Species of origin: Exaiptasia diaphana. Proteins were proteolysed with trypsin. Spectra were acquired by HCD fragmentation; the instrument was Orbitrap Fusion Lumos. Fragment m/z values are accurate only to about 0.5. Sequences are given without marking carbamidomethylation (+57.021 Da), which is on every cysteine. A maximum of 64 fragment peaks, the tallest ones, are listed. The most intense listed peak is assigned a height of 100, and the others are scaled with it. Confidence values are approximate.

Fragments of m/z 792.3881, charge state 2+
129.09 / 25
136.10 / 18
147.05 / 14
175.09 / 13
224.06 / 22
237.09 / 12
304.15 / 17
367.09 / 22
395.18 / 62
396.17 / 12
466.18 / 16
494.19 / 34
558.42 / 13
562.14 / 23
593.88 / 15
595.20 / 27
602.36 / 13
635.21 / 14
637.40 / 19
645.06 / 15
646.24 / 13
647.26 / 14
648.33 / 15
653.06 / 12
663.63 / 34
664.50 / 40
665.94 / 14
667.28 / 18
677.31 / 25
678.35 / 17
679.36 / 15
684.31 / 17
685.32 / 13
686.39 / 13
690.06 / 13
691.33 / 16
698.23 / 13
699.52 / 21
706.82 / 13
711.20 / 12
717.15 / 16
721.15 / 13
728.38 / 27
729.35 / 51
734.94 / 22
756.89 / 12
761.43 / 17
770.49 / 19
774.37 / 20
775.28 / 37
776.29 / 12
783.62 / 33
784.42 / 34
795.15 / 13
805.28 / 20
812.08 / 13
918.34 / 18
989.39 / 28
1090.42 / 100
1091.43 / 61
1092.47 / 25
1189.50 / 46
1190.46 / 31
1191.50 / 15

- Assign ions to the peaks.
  {"175.09": "y1", "304.15": "y2", "367.09": "a4", "395.18": "b4", "396.17": "b4 M+1", "466.18": "a5", "494.19": "b5", "562.14": "y4", "595.20": "b6", "663.63": "y11++", "677.31": "y5", "699.52": "y12++", "734.94": "y13++", "783.62": "precursor-H2O++", "805.28": "y6", "918.34": "y7", "989.39": "y8", "1090.42": "y9", "1091.43": "y9 M+1", "1189.50": "y10", "1190.46": "y10 M+1"}

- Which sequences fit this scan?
  DAAHVTALKDEEER, probability 99%